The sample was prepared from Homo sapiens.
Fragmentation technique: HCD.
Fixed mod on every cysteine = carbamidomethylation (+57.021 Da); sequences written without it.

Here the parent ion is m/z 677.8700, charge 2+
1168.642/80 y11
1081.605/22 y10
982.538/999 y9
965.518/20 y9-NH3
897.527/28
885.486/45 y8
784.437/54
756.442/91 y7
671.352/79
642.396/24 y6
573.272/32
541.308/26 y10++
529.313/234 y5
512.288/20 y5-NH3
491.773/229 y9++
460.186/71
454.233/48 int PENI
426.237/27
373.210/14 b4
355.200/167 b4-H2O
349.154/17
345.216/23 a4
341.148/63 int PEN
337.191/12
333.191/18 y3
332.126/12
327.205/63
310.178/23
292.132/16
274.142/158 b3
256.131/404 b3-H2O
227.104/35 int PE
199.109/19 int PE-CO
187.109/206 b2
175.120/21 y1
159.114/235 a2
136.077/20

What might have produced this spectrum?
- SVSVPENIPVGTR (0.90)

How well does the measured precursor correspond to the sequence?
Calculated m/z: 677.8699; error: +0.2 ppm.